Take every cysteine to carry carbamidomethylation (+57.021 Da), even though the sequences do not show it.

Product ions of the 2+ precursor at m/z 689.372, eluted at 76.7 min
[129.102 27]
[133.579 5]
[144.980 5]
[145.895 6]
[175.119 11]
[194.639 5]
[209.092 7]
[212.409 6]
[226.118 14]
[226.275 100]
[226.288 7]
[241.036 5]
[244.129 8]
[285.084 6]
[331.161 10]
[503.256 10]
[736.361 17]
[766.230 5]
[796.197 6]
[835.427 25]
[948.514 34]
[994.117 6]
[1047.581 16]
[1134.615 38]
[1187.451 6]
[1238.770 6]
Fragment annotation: y1 175.119 | b2-H2O 226.118 | b2 244.129 | b3 331.161 | y5 736.361 | y6 835.427 | y7 948.514 | y8 1047.581 | y9 1134.615
Peptide candidates: {"DKSVLVW[+3.9949]ELER": 0.85}
Theoretical neutral mass: 1376.7300 Da
Backbone bonds with an ion: 6 of 10
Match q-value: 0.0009
Measured neutral mass: 1376.729 Da

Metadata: The study covers Synechocystis sp. PCC 6803 and Chlamydomonas reinhardtii. Recorded for this sample: extract: co-immunoprecipitation eluate, in-gel trypsin digest. The sample was digested using trypsin. Fragmentation technique: HCD.